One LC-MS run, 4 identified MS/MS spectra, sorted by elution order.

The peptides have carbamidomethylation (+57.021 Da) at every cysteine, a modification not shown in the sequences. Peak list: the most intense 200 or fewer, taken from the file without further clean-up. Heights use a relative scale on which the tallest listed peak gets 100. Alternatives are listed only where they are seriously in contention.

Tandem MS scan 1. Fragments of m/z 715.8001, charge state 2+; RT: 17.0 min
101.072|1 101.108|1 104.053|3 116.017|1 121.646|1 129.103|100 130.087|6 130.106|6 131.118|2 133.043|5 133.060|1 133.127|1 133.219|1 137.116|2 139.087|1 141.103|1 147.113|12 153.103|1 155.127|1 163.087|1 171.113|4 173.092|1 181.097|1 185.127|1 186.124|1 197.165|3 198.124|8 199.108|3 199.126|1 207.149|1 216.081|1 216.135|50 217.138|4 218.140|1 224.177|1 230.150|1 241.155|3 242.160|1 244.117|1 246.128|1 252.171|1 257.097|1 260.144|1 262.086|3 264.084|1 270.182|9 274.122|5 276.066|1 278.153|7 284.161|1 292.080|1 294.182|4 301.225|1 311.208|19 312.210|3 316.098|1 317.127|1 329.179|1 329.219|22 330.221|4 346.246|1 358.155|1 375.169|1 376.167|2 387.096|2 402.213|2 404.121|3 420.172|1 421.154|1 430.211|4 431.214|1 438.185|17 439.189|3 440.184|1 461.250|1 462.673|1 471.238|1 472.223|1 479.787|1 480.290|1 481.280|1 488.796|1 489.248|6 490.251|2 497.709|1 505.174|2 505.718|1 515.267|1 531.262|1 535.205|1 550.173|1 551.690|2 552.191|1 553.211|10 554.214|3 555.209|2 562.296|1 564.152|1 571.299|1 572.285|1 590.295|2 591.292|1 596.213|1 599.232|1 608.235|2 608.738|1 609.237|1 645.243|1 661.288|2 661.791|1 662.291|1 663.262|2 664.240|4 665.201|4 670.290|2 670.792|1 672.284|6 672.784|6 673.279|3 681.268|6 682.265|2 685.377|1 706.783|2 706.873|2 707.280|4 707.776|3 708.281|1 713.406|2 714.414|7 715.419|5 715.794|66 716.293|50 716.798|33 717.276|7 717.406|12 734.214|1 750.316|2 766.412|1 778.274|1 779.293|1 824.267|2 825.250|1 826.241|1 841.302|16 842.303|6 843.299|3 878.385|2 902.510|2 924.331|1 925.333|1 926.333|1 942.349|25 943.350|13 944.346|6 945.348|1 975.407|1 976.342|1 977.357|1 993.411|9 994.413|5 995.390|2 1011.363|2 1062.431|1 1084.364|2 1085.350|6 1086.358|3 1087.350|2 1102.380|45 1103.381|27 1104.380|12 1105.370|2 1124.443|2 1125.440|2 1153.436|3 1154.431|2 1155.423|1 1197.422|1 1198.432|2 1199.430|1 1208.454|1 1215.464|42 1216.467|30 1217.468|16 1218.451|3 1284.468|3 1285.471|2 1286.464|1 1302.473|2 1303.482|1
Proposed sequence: SKLCTCQDCMK, 99%
PTMs: only the fixed ones
Calculated monoisotopic mass: 1429.5822 Da
Mass error: +2.4 ppm
Matched intensity: 84%
Source protein: Putative E3 ubiquitin-protein ligase UBR7 (UBR7, Q8N806)
Neutral mass: 1429.586 Da
Interpreted peaks: 101.072: imm. Q | 101.108: imm. K | 104.053: imm. M | 129.103: y1-H2O | 130.087: y1-NH3 | 130.106: y1-H2O isotope | 133.043: imm. C(cam) | 147.113: y1 | 198.124: b2-H2O | 199.108: b2-NH3 | 199.126: b2-H2O isotope | 216.135: b2 | 217.138: b2 isotope | 218.140: b2 2nd isotope | 246.128: int. LC-CO | 260.144: y2-H2O | 262.086: int. CT | 264.084: int. CM-CO | 274.122: int. LC | 276.066: int. DC | 278.153: y2 | 292.080: int. CM | 301.225: a3 | 311.208: b3-H2O | 312.210: b3-H2O isotope | 329.219: b3 | 330.221: b3 isotope | 375.169: int. LCT | 404.121: int. CQD | 420.172: y3-H2O | 421.154: y6²⁺ | 438.185: y3 | 439.189: y3 isotope | 462.673: y7-H2O²⁺ | 471.238: b4-H2O | 472.223: b4-NH3 | 489.248: b4 | 490.251: b4 isotope | 505.174: int. TCQD | 535.205: y4-H2O | 550.173: int. CTCQ | 551.690: y8²⁺ | 552.191: y8²⁺ isotope | 553.211: y4 | 554.214: y4 isotope | 564.152: int. CQDC | 572.285: b5-H2O | 590.295: b5 | 599.232: y9-H2O²⁺ | 608.235: y9²⁺ | 608.738: y9²⁺ isotope | 609.237: y9²⁺ 2nd isotope | 663.262: y5-H2O | 664.240: y5-NH3 | 672.284: y10²⁺ | 672.784: y10²⁺ isotope | 681.268: y5 | 707.280: prec-NH3²⁺ | 707.776: prec-NH3²⁺ isotope | 708.281: prec-NH3²⁺ 2nd isotope | 715.794: prec²⁺ | 716.293: prec²⁺ isotope | 716.798: prec²⁺ 2nd isotope | 824.267: y6-NH3 | 841.302: y6 | 842.303: y6 isotope | 843.299: y6 2nd isotope | 878.385: b7 | 924.331: y7-H2O | 925.333: y7-H2O isotope | 926.333: y7-H2O 2nd isotope | 942.349: y7 | 943.350: y7 isotope | 944.346: y7 2nd isotope | 945.348: y7 3rd isotope | 975.407: b8-H2O | 993.411: b8 | 994.413: b8 isotope | 1084.364: y8-H2O | 1085.350: y8-NH3 | 1086.358: y8-NH3 isotope | 1102.380: y8 | 1103.381: y8 isotope | 1104.380: y8 2nd isotope | 1153.436: b9 | 1154.431: b9 isotope | 1198.432: y9-NH3 | 1199.430: y9-NH3 isotope | 1215.464: y9 | 1216.467: y9 isotope | 1217.468: y9 2nd isotope

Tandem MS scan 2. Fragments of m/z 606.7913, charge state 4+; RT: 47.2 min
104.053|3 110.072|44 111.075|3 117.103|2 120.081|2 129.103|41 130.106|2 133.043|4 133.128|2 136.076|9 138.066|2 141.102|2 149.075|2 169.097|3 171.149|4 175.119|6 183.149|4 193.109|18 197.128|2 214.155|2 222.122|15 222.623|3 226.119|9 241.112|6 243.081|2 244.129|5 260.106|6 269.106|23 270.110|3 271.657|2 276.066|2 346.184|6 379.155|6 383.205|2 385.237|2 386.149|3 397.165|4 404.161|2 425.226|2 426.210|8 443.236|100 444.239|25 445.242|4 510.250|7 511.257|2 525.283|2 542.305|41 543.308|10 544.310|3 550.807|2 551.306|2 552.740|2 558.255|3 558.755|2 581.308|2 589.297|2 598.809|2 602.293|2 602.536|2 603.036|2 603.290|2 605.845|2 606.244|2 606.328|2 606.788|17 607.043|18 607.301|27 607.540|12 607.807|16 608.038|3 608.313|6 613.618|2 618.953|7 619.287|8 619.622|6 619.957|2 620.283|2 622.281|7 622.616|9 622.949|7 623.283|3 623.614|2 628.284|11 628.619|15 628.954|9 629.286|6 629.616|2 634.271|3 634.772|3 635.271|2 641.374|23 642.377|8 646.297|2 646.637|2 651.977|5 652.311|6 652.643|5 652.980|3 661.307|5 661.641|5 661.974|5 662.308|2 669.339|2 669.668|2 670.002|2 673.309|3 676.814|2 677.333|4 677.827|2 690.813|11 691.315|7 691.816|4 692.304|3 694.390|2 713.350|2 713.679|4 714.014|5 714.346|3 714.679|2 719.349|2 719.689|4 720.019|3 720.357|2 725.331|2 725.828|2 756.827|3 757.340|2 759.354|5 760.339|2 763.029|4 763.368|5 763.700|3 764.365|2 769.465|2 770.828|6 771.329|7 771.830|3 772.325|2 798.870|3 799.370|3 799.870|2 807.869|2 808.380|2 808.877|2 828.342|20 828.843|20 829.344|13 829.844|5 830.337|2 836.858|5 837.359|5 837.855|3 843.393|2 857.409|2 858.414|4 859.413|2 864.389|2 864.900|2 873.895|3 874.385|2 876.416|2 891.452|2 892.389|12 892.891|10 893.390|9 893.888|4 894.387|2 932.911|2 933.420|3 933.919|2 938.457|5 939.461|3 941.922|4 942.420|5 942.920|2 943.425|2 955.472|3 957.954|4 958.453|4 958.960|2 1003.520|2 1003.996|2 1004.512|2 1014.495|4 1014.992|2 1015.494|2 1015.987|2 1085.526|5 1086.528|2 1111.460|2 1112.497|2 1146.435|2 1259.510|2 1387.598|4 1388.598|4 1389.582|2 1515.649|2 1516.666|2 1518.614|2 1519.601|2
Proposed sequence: HMQLYCDRYLCDKVVPGNR, 99%
PTMs: only the fixed ones
Calculated monoisotopic mass: 2423.1297 Da
Mass error: +2.6 ppm
Matched intensity: 62%
Source protein: DNA replication licensing factor MCM5 (MCM5, P33992)
Neutral mass: 2423.136 Da
Interpreted peaks: 104.053: imm. M | 110.072: imm. H | 111.075: imm. H isotope | 133.043: imm. C(cam) | 136.076: imm. Y | 175.119: y1 | 197.128: int. VP | 222.122: y4²⁺ | 222.623: y4²⁺ isotope | 241.112: a2 | 244.129: int. DK | 260.106: int. MQ | 269.106: b2 | 270.110: b2 isotope | 271.657: y5²⁺ | 276.066: int. CD | 346.184: y3 | 379.155: b3-H2O | 385.237: y7²⁺ | 397.165: b3 | 404.161: int. CDK | 425.226: y4-H2O | 426.210: y4-NH3 | 443.236: y4 | 444.239: y4 isotope | 445.242: y4 2nd isotope | 510.250: b4 | 511.257: b4 isotope | 525.283: y5-NH3 | 542.305: y5 | 543.308: y5 isotope | 544.310: y5 2nd isotope | 552.740: b8²⁺ | 602.293: prec-H2O⁴⁺ | 602.536: prec-NH3⁴⁺ | 606.788: prec⁴⁺ | 607.043: prec⁴⁺ isotope | 628.284: b14³⁺ | 628.619: b14³⁺ isotope | 628.954: b14³⁺ 2nd isotope | 629.286: b14³⁺ 3rd isotope | 634.271: b9²⁺ | 634.772: b9²⁺ isotope | 635.271: b9²⁺ 2nd isotope | 641.374: y6 | 642.377: y6 isotope | 661.307: b15³⁺ | 661.641: b15³⁺ isotope | 661.974: b15³⁺ 2nd isotope | 662.308: b15³⁺ 3rd isotope | 673.309: b5 | 690.813: b10²⁺ | 691.315: b10²⁺ isotope | 691.816: b10²⁺ 2nd isotope | 719.349: y17³⁺ | 719.689: y17³⁺ isotope | 720.019: y17³⁺ 2nd isotope | 720.357: y17³⁺ 3rd isotope | 763.029: y18³⁺ | 763.368: y18³⁺ isotope | 763.700: y18³⁺ 2nd isotope | 769.465: y7 | 770.828: b11²⁺ | 771.329: b11²⁺ isotope | 771.830: b11²⁺ 2nd isotope | 772.325: b11²⁺ 3rd isotope | 828.342: b12²⁺ | 828.843: b12²⁺ isotope | 829.344: b12²⁺ 2nd isotope | 829.844: b12²⁺ 3rd isotope | 876.416: y14²⁺ | 892.389: b13²⁺ | 892.891: b13²⁺ isotope | 893.390: b13²⁺ 2nd isotope | 893.888: b13²⁺ 3rd isotope | 932.911: b14-H2O²⁺ | 933.420: b14-H2O²⁺ isotope | 933.919: b14-H2O²⁺ 2nd isotope | 941.922: b14²⁺ | 942.420: b14²⁺ isotope | 942.920: b14²⁺ 2nd isotope | 943.425: b14²⁺ 3rd isotope | 957.954: y15²⁺ | 958.453: y15²⁺ isotope | 958.960: y15²⁺ 2nd isotope | 1014.495: y16²⁺ | 1014.992: y16²⁺ isotope | 1015.494: y16²⁺ 2nd isotope

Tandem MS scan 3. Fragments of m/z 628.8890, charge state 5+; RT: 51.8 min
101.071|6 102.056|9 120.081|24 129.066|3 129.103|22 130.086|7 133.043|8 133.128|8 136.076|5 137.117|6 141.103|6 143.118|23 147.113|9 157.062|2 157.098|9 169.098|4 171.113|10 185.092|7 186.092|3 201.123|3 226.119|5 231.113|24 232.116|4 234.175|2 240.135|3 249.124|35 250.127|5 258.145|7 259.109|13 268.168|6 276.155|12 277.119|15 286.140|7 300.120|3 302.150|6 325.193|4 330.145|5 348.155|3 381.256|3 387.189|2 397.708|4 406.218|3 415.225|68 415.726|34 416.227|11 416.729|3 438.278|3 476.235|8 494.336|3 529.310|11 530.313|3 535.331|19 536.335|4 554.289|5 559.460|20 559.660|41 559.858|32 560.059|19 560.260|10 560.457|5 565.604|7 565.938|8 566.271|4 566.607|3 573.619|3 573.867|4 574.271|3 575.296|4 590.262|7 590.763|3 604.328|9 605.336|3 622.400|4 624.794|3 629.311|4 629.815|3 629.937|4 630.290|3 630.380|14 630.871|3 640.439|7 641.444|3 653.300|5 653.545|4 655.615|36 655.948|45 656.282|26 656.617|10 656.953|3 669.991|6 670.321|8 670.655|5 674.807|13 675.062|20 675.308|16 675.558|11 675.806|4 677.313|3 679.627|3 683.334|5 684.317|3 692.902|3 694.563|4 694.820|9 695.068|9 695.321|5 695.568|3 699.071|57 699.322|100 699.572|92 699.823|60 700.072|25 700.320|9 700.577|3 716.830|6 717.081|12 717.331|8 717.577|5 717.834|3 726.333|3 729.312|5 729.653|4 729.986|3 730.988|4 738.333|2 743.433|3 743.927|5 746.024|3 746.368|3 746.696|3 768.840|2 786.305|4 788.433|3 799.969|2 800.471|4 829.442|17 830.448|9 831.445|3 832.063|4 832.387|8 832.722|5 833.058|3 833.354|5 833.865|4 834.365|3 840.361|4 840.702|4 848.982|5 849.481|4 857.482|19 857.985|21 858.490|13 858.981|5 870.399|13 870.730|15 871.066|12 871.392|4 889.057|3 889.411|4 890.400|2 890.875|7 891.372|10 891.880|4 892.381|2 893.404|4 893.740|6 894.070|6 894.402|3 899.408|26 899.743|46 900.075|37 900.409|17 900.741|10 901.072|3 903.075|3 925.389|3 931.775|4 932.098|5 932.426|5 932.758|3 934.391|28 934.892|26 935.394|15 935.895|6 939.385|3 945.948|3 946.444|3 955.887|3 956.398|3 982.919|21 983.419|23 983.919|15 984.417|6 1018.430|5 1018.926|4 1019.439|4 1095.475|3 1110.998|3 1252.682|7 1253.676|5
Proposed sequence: EFAPSDEELDSYRRGEEWDPQKAEEK, 99%
PTMs: none
Calculated monoisotopic mass: 3139.4007 Da
Mass error: +2.5 ppm
Matched intensity: 34%
Source protein: Sperm-associated antigen 7 (SPAG7, O75391)
Neutral mass: 3139.409 Da
Interpreted peaks: 101.071: imm. Q | 102.056: a1 | 120.081: imm. F | 129.103: y1-H2O | 130.086: y1-NH3 | 136.076: imm. Y | 147.113: y1 | 249.124: a2 | 250.127: a2 isotope | 258.145: y2-H2O | 259.109: b2-H2O | 276.155: y2 | 277.119: b2 | 300.120: int. PSD | 330.145: b3-H2O | 348.155: b3 | 387.189: y3-H2O | 406.218: y7-H2O²⁺ | 415.225: y7²⁺ | 415.726: y7²⁺ isotope | 416.227: y7²⁺ 2nd isotope | 416.729: y7²⁺ 3rd isotope | 476.235: y4 | 559.460: y23⁵⁺ | 559.660: y23⁵⁺ isotope | 559.858: y23⁵⁺ 2nd isotope | 560.059: y23⁵⁺ 3rd isotope | 604.328: y5 | 605.336: y5 isotope | 669.991: y16³⁺ | 670.321: y16³⁺ isotope | 670.655: y16³⁺ 2nd isotope | 683.334: int. PQKAEE | 694.820: y11²⁺ | 695.321: y11²⁺ isotope | 746.024: y18³⁺ | 829.442: y7 | 830.448: y7 isotope | 831.445: y7 2nd isotope | 832.063: y20³⁺ | 870.399: y21³⁺ | 870.730: y21³⁺ isotope | 871.066: y21³⁺ 2nd isotope | 889.057: b22³⁺ | 899.408: y22³⁺ | 899.743: y22³⁺ isotope | 900.075: y22³⁺ 2nd isotope | 900.409: y22³⁺ 3rd isotope | 1018.430: b9 | 1019.439: b9 isotope

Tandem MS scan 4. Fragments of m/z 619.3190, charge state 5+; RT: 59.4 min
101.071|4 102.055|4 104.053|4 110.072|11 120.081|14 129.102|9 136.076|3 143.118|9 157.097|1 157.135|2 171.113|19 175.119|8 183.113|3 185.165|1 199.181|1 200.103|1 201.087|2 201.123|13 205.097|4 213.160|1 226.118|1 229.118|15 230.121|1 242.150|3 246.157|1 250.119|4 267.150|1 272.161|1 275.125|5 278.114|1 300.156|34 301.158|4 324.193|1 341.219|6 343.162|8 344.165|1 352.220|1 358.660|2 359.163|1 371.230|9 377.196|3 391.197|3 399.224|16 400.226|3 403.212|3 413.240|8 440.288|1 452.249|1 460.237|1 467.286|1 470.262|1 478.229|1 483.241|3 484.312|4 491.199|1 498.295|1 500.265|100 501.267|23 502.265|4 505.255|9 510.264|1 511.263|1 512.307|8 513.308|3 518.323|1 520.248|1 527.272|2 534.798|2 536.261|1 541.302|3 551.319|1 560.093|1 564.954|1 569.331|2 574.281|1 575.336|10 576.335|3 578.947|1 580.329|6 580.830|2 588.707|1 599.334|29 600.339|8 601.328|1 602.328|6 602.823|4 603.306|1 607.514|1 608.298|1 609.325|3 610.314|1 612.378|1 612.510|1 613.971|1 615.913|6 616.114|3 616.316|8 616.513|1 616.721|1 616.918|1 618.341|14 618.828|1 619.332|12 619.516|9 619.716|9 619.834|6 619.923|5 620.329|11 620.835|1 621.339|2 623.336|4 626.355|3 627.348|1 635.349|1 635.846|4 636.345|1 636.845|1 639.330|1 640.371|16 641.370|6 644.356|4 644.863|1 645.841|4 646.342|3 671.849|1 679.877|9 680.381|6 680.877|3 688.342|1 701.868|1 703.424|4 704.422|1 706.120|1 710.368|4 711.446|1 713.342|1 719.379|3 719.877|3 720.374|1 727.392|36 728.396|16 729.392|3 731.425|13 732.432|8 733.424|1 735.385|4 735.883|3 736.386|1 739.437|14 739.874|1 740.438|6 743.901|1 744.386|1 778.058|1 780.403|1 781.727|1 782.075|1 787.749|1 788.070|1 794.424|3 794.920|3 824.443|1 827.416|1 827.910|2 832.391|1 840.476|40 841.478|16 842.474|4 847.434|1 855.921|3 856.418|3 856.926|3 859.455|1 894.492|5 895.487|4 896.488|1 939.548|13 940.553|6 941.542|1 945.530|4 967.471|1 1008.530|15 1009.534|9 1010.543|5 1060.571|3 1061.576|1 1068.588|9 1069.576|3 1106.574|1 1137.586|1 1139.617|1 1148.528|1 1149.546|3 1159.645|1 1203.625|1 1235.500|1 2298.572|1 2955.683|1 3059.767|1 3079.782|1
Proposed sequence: HHSENKGLDKVMETQAQVDELKGIMVR, 90%
PTMs: none
Calculated monoisotopic mass: 3091.5543 Da
Mass error: +1.4 ppm
Matched intensity: 14%
Source protein: Vesicle-associated membrane protein 7 (VAMP7, P51809)
Neutral mass: 3091.559 Da
Interpreted peaks: 101.071: imm. Q | 102.055: imm. E | 104.053: imm. M | 110.072: imm. H | 175.119: y1 | 275.125: b2 | 352.220: y6²⁺ | 358.660: b6-NH3²⁺ | 359.163: b6-NH3²⁺ isotope | 491.199: b4 | 536.261: b14³⁺ | 575.336: y5 | 576.335: y5 isotope | 578.947: b15³⁺ | 580.329: y10²⁺ | 580.830: y10²⁺ isotope | 615.913: prec-NH3⁵⁺ | 616.114: prec-NH3⁵⁺ isotope | 616.316: prec-NH3⁵⁺ 2nd isotope | 616.513: prec-NH3⁵⁺ 3rd isotope | 635.349: y11-H2O²⁺ | 635.846: y11-NH3²⁺ | 636.345: y11-NH3²⁺ isotope | 636.845: y11-NH3²⁺ 2nd isotope | 644.356: y11²⁺ | 644.863: y11²⁺ isotope | 679.877: y12²⁺ | 680.381: y12²⁺ isotope | 680.877: y12²⁺ 2nd isotope | 703.424: y6 | 704.422: y6 isotope | 735.385: y13-NH3²⁺ | 735.883: y13-NH3²⁺ isotope | 736.386: y13-NH3²⁺ 2nd isotope | 743.901: y13²⁺ | 794.424: y14²⁺ | 794.920: y14²⁺ isotope | 967.471: b17²⁺ | 1060.571: y9 | 1061.576: y9 isotope | 1159.645: y10

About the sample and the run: Sample: Homo sapiens. The sample: extract: whole proteome; method: triplex SILAC (light/medium/heavy), basic reversed-phase fractionation, Q Exactive; silac mix: light DMSO, medium lenalidomide 1 uM, heavy lenalidomide 10 uM; fraction: 11. Protein cleavage by trypsin. Fragmentation: HCD.